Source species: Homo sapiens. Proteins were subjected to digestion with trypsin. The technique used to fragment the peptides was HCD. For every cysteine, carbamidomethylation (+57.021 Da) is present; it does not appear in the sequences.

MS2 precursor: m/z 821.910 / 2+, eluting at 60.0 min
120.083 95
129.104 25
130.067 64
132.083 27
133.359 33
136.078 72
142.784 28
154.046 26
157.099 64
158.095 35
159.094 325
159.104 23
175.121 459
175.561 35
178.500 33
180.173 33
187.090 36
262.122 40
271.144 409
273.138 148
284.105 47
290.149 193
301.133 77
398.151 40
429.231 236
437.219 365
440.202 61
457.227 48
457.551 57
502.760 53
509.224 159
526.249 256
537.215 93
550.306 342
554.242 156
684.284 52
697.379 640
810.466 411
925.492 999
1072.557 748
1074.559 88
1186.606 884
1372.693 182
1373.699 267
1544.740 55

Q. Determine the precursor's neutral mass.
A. Multiplying (m/z − 1.00728) by 2 gives a neutral mass of 1641.805 Da.

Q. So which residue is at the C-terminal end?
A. R = arginine.

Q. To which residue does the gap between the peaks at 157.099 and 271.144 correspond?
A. The residue mass of asparagine (N) is 114.043, which matches the gap of 114.045.

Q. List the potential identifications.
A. VGNWNFDIFLFDR (very high)

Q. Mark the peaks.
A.
Imm-F	120.083
a2	129.104
b2	157.099
y1-NH3	158.095
Imm-W	159.094
y1	175.121
int NF	262.122
b3	271.144
int NW-CO	273.138
y2	290.149
int NW	301.133
a4	429.231
y3	437.219
b4-NH3	440.202
b4	457.227
y4	550.306
b5-NH3	554.242
y5	697.379
y6	810.466
y7	925.492
y8	1072.557
y9	1186.606
y10	1372.693
y10 13C	1373.699

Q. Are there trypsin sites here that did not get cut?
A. Missed sites: 0.

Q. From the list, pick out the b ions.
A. b2, b3 and b4.

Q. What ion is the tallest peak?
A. At m/z 925.492 the ion is y7, which denotes the last 7 residues (DIFLFDR), charge 1+.